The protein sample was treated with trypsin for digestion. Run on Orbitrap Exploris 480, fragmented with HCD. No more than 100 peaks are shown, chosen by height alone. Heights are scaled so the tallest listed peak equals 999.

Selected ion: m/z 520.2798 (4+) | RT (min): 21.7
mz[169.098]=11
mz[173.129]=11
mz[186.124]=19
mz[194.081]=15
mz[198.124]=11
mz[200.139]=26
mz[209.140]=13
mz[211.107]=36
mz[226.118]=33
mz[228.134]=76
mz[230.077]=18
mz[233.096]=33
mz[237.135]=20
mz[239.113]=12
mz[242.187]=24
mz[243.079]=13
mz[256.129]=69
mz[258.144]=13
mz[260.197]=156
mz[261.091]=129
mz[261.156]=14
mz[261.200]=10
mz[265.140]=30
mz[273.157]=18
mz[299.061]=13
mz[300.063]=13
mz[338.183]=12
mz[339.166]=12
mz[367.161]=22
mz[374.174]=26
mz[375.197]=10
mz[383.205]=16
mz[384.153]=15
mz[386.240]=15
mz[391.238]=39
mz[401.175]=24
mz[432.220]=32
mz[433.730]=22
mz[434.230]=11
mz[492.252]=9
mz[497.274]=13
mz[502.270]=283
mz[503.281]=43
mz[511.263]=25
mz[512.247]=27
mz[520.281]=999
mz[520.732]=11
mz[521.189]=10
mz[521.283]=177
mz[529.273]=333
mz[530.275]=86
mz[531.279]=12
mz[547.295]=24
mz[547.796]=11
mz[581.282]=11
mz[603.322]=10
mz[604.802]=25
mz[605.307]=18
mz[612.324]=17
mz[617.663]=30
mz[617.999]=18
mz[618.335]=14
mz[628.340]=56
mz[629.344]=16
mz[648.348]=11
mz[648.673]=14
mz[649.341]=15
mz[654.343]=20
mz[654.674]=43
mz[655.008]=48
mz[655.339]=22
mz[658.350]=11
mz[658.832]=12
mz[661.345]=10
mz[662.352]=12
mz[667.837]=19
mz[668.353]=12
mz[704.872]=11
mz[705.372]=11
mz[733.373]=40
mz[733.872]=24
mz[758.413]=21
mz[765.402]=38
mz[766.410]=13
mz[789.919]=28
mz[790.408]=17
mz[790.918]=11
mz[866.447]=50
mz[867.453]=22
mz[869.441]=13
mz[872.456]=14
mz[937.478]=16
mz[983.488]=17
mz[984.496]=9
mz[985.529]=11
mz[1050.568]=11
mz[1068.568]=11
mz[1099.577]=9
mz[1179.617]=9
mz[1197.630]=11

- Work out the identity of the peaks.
  261.156	y2
375.197	y4
432.220	y5
529.273	y6
265.140	y6^2
628.340	y7
765.402	y8
383.205	y8^2
866.447	y9
433.730	y9^2
547.295	y11^2
604.802	y12^2
661.345	y13^2
704.872	y14^2
733.373	y15^2
789.919	y16^2
617.663	y18^3
228.134	b2
985.529	b9
1099.577	b10
512.247	y6-NH3
211.107	b2-NH3
648.348	b12-H2O^2
872.456	b17-NH3^2
200.139	a2
520.281	precursor^4
258.144	internal IGS
338.183	internal THV
386.240	internal SK(cam)I
434.230	y9^2 M+1
530.275	y6 M+1
531.279	y6 M+2
547.796	y11^2 M+1
605.307	y12^2 M+1
617.999	y18^3 M+1
618.335	y18^3 M+2
629.344	y7 M+1
705.372	y14^2 M+1
733.872	y15^2 M+1
766.410	y8 M+1
867.453	y9 M+1

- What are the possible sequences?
  VQSK(cam)IGSLDNITHVPGGGNK
P(correct): 85%
Alternatives: other, 15%